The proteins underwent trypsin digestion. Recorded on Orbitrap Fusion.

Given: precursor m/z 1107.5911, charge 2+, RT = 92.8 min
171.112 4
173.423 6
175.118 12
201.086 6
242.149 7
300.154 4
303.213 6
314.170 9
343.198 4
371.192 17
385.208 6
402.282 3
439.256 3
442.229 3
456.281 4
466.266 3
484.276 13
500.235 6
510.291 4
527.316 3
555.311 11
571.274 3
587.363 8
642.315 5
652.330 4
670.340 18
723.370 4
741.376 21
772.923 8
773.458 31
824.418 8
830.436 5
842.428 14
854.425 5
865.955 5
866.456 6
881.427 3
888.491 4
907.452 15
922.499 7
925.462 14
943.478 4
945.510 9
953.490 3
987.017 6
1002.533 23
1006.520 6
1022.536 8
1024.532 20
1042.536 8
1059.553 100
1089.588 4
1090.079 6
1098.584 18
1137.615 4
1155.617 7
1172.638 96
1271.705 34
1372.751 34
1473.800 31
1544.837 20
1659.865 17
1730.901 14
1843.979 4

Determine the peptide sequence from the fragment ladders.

The 2+ precursor ion, m/z 1107.5911, has neutral mass 2213.168 Da.

Starting from water plus a proton (19.018), the y series reads from the C-terminus:
y1 175.118: +156.100 = R
y2 303.213: +128.095 = K
y3 402.282: +99.069 = V
y5 587.363: +185.081 = maybe A + N, or G + Q; order not shown
y 773.458: +186.095 = maybe W, or S + V; order not shown
y 888.491: +115.033 = D
y 945.510: +57.019 = G
y 1002.533: +57.023 = G
y 1059.553: +57.020 = G
y 1172.638: +113.085 = L/I
y 1271.705: +99.067 = V
y 1372.751: +101.046 = T
y 1473.800: +101.049 = T
y 1544.837: +71.037 = A
y 1659.865: +115.028 = D
y 1730.901: +71.036 = A
y 1843.979: +113.078 = L/I
From the final y ion to the full peptide (MH+): 370.20 = a stretch that the mass alone does not identify

b-ion series, N-terminus onward, starting at 1.007 (a proton):
b2 171.112: +170.105 = maybe A + V, or G + L/I; order not shown
b3 242.149: +71.037 = A
b4 371.192: +129.043 = E
b5 484.276: +113.084 = L/I
b6 555.311: +71.035 = A
b7 670.340: +115.029 = D
b8 741.376: +71.036 = A
b9 842.428: +101.052 = T
b10 943.478: +101.050 = T
b11 1042.536: +99.058 = V
b12 1155.617: +113.081 = L/I

Partial sequence: [gap 170.105]AELADATTVLGGGD[gap 186.095][gap 185.081]VKR. L stands for leucine or isoleucine, which have the same mass.

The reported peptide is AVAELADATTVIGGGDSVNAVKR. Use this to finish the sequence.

170.105: AV, 170.106 by calculation
186.095: SV, 186.100 by calculation
185.081: NA, 185.080 by calculation
Total: 2213.165 Da calculated, 2213.168 Da from the precursor.

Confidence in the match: 99%
Matched peaks: y1+ at 175.118; y2+ at 303.213; y3+ at 402.282; y5+ at 587.363; y7+ at 773.458; y8+ at 888.491; y9+ at 945.510; y10+ at 1002.533; y11+ at 1059.553; y12+ at 1172.638; y13+ at 1271.705; y14+ at 1372.751; y15+ at 1473.800; y16+ at 1544.837; y16++ at 772.923; y17+ at 1659.865; y17++ at 830.436; y18+ at 1730.901; y18++ at 865.955; y19+ at 1843.979; y19++ at 922.499; y20++ at 987.017; y21++ at 1022.536; b2+ at 171.112; b3+ at 242.149; b4+ at 371.192; b5+ at 484.276; b6+ at 555.311; b7+ at 670.340; b8+ at 741.376; b9+ at 842.428; b10+ at 943.478; b11+ at 1042.536; b12+ at 1155.617; b5-H2O+ at 466.266; b7-H2O+ at 652.330; b8-H2O+ at 723.370; b9-H2O+ at 824.418; b10-H2O+ at 925.462; b11-H2O+ at 1024.532; b12-H2O+ at 1137.615; a4+ at 343.198; a5+ at 456.281; a6+ at 527.316; precursor-H2O++ at 1098.584; internal AE at 201.086; internal VAE at 300.154; internal AEL at 314.170; internal AELA at 385.208; y18++ isotope at 866.456